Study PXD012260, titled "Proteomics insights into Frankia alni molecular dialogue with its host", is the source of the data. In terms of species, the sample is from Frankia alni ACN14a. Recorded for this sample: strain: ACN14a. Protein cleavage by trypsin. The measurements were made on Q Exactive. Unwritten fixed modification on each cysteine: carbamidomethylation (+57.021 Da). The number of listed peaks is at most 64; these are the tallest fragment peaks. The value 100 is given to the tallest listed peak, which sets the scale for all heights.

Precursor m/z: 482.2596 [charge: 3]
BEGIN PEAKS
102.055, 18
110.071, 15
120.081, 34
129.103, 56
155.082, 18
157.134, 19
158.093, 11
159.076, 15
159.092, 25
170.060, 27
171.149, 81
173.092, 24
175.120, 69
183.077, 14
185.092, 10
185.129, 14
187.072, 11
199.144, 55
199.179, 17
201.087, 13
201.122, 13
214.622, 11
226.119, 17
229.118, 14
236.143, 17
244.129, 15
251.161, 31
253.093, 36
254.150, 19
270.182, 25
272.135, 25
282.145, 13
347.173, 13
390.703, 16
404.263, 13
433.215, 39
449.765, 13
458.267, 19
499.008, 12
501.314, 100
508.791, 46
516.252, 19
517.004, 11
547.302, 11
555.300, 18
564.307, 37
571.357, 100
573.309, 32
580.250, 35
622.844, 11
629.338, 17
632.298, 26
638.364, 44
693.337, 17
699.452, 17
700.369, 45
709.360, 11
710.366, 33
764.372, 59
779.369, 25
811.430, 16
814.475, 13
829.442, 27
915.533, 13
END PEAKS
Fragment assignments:
- 102.055: a1+
- 158.093: y1-NH3+
- 173.092: a2+
- 175.120: y1+
- 183.077: b2-H2O+
- 201.087: b2+
- 282.145: b3-H2O+
- 458.267: y8++
- 508.791: y9++
- 564.307: y10-H2O++
- 571.357: y5+
- 573.309: y10++
- 622.844: y11++
- 699.452: y6+
- 814.475: y7+
- 915.533: y8+
Best match: EAVETTDKPTVVR, probability 0.99
Elemental formula: C61H105N17O23 | Calculated mass: 1443.7569 Da | Intensity explained: 27% | Bond coverage: 8 of 12 | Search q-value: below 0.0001 | Measured neutral mass: 1443.757 Da | Order not fixed by the main ion series: E1-A2, P9-V12